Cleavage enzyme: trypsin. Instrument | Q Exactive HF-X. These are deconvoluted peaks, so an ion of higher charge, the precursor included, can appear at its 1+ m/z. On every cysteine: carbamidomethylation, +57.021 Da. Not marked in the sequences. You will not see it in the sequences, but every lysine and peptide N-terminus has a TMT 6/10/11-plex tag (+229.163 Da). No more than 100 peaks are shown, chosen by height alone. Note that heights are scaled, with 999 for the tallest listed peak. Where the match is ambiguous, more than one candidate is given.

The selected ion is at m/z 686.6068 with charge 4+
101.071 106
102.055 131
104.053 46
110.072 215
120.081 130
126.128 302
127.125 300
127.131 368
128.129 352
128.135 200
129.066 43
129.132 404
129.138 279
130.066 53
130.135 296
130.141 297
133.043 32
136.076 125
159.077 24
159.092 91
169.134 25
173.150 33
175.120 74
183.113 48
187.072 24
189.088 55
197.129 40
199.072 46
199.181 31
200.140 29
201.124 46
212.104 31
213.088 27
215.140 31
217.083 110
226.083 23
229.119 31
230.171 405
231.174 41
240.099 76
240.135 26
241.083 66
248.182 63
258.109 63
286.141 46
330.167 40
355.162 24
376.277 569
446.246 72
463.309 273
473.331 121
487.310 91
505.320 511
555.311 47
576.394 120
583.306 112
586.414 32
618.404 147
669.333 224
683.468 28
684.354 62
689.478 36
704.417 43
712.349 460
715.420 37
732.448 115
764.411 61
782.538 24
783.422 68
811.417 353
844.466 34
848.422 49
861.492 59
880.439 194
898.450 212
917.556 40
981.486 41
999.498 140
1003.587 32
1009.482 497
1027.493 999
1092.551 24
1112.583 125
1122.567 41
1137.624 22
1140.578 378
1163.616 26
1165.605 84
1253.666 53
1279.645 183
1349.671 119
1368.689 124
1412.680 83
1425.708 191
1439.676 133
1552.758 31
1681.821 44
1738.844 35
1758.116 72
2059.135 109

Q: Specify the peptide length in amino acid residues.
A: It has 20 residues.

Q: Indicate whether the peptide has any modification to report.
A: No.

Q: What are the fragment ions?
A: 376.28 = y1 +K, 505.32 = y2 +E, 618.40 = y3 +L, 732.45 = y4 +N, 861.49 = y5 +E, 446.25 = b2 +SE, 583.31 = b3 +H, 712.35 = b4 +E, 811.42 = b5 +V, 898.45 = b6 +S, 1027.49 = b7 +E, 1140.58 = b8 +I, 1253.67 = b9 +I, 1368.69 = b10 +D, 1425.71 = b11 +G, 487.31 = y2-H2O, 715.42 = y4-NH3, 844.47 = y5-NH3, 880.44 = b6-H2O, 1009.48 = b7-H2O, 1122.57 = b8-H2O, 555.31 = a3, 684.35 = a4, 783.42 = a5, 999.50 = a7, 1112.58 = a8, 183.11 = internal LS-H2O, 189.09 = internal SE-CO, 199.07 = internal SE-H2O, 201.12 = internal LS, 217.08 = internal SE, 229.12 = internal EV, 240.10 = internal EQ-H2O, 258.11 = internal EQ, 286.14 = internal IDG, 330.17 = internal SEI, 101.07 = Imm-Q, 102.06 = Imm-E, 110.07 = Imm-H, 230.17 = cleaved tag, 126.13 = tag reporter, 127.13 = tag reporter, 127.13 = tag reporter, 128.13 = tag reporter, 128.14 = tag reporter, 129.13 = tag reporter, 129.14 = tag reporter, 130.14 = tag reporter, 130.14 = tag reporter, 231.17 = cleaved tag 13C

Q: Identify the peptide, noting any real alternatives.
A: SEHEVSEIIDGLSEQENLEK (firm)

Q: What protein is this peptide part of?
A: Nuclear receptor corepressor 2 (NCOR2, Q9Y618), residues 368 to 387.

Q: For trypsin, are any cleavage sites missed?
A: None.

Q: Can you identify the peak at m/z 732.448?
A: m/z 732.448 is assigned as y4, that is, the last 4 residues (NLEK), charge 1+.

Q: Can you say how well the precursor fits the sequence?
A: Using the theoretical m/z of 686.6064, one obtains an error of +0.6 ppm.